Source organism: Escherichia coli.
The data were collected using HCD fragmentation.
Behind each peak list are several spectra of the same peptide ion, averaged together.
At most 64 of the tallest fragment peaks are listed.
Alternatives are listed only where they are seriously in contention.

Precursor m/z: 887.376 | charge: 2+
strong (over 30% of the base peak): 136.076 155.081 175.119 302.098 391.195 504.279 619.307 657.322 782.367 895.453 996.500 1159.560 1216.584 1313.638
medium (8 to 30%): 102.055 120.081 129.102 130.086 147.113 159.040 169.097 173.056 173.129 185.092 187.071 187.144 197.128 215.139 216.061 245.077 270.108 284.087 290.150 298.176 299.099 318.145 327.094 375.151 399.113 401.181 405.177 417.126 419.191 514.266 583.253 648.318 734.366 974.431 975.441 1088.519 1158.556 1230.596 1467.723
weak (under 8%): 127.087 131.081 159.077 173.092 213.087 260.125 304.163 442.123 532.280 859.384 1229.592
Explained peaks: y1 (175.119) | y2 (304.163) | y3 (391.195) | y4 (504.279) | y5 (619.307) | y6 (782.367) | y7 (895.453) | y8 (996.500) | y9 (1159.560) | y10 (1216.584) | y11 (1313.638) | y11^2 (657.322) | b2 (173.056) | b3 (302.098) | y11-H2O^2 (648.318) | b3-H2O (284.087) | int PG-CO (127.087) | int PG (155.081) | int GE-CO (159.077) | int GE (187.071) | int TL-CO (187.144) | int TL-H2O (197.128) | int TL (215.139) | int PGY (318.145) | int PGYT (419.191) | int PGYTL (532.280) | imm. E (102.055) | imm. Y (136.076)
Suggested sequence: DGED[+43.9898]PGYTLYDLSER, very high
Mods: carboxylation on D4; Elemental formula: C75H108N18O32; Calculated monoisotopic mass: 1772.7377 Da; Matched intensity: 66%; Residues the ladder does not order: D1-G2